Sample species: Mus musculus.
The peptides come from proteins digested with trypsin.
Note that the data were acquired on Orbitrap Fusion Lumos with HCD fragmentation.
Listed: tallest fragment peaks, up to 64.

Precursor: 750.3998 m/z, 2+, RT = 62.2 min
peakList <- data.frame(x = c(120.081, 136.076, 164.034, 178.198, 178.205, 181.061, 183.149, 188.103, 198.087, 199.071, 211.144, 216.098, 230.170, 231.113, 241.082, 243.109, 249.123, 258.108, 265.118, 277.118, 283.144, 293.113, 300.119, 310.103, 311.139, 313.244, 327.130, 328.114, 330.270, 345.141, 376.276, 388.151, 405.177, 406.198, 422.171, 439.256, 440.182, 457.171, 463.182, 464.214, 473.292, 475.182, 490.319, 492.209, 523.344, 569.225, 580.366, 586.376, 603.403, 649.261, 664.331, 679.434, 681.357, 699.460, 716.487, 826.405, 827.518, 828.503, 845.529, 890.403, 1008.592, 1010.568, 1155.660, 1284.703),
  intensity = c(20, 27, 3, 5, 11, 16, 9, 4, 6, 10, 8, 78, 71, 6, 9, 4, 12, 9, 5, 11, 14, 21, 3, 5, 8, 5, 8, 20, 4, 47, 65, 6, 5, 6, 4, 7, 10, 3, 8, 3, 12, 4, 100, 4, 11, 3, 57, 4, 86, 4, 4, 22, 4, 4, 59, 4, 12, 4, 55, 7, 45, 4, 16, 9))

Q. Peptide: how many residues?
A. Length: 10 residues.

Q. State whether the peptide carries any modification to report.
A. Yes - a TMT 6/10/11-plex tag on K10.

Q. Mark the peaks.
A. 376.276 (y1 +K(+229.16)) | 490.319 (y2 +N) | 603.403 (y3 +L) | 716.487 (y4 +L) | 845.529 (y5 +E) | 1008.592 (y6 +Y) | 1155.660 (y7 +F) | 1284.703 (y8 +E) | 216.098 (b2 +SQ) | 345.141 (b3 +E) | 492.209 (b4 +F) | 473.292 (y2-NH3) | 586.376 (y3-NH3) | 699.460 (y4-NH3) | 827.518 (y5-H2O) | 828.503 (y5-NH3) | 198.087 (b2-H2O) | 199.071 (b2-NH3) | 327.130 (b3-H2O) | 328.114 (b3-NH3) | 475.182 (b4-NH3) | 188.103 (a2) | 464.214 (a4) | 249.123 (int EF-CO) | 258.108 (int QE) | 265.118 (int YE-CO) | 277.118 (int EF) | 283.144 (int FY-CO) | 293.113 (int YE) | 311.139 (int FY) | 405.177 (int QEF) | 406.198 (int YEL) | 422.171 (int EFY-H2O) | 440.182 (int EFY) | 569.225 (int EFYE) | 120.081 (imm F) | 136.076 (imm Y) | 230.170 (intact tag)

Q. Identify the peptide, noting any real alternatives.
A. SQEFYELLNK(+229.16)
Match confidence: 99%